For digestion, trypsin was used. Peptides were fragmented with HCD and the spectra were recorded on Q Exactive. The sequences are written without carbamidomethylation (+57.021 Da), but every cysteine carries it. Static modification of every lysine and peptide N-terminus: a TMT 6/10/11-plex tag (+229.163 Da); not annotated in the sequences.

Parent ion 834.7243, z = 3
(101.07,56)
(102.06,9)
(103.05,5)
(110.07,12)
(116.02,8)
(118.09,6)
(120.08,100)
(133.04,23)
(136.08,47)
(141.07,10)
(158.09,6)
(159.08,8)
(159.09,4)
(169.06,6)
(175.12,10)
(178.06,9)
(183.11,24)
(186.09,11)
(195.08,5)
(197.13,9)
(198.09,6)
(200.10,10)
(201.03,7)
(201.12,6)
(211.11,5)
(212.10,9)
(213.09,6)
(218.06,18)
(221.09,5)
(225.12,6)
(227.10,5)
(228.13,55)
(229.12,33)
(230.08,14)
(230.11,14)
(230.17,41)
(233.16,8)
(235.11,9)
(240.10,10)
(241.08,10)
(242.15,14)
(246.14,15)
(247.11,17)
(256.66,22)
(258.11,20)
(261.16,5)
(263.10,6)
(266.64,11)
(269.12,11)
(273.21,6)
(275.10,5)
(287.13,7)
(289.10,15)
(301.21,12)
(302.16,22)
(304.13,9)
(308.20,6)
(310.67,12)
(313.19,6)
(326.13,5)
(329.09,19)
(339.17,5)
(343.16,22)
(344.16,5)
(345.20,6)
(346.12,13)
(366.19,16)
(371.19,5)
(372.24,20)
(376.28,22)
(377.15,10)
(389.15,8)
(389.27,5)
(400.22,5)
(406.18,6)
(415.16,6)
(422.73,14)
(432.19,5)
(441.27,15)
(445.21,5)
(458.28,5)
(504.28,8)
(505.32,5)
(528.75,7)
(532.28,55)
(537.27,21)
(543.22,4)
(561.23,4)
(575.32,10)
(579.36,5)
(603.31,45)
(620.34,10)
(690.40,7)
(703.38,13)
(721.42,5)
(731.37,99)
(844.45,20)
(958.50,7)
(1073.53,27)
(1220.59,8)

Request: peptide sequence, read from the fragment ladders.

The 3+ precursor at m/z 834.7243 corresponds to a neutral mass of 2501.151 Da.

Series: y; read from: C-terminus; start: water plus a proton (19.018):
y1 118.09: +99.07 = V
y2 246.14: +128.05 = Q
y3 406.18: +160.04 = C(+57.02)
What is left from the last y ion to MH+: 2095.98 = an unresolved gap

The b ions, taken from the N-terminus, build up from a proton (1.007):
b1 301.21: +300.20 = A with the terminal +229.16
b2 372.24: +71.03 = A
b3 532.28: +160.04 = C(+57.02)
b4 603.31: +71.03 = A
b5 731.37: +128.06 = Q
b6 844.45: +113.08 = L/I
b7 958.50: +114.05 = N
b8 1073.53: +115.03 = D
b9 1220.59: +147.06 = F

The complement of y 406.18 lies 876.40 from b 1220.59: an unresolved gap

These steps get as far as AACAQLNDF<876.40>CQV, leaving the gaps open. Read L as L or I.

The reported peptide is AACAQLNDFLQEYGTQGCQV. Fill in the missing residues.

LQEYGTQG weighs 876.398, for the gap of 876.40.
Its calculated mass is 2501.152 Da, and the precursor gives 2501.151.

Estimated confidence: firm, 99%
Identified fragments:
101.07	Q immonium
102.06	E immonium
118.09	y1
120.08	F immonium
133.04	C(cam) immonium
136.08	Y immonium
228.13	y2-H2O
229.12	y2-NH3
230.17	intact tag
246.14	y2
269.12	internal-GTQ-H2O
273.21	a1
287.13	internal-GTQ
301.21	b1
313.19	internal-AQL
343.16	internal-LND
344.16	internal-GTQG
346.12	internal-QGC
371.19	internal-LQE
372.24	b2
377.15	internal-NDF
389.15	y3-NH3
406.18	y3
504.28	a3
532.28	b3
575.32	a4
603.31	b4
703.38	a5
731.37	b5
844.45	b6
958.50	b7
1073.53	b8
1220.59	b9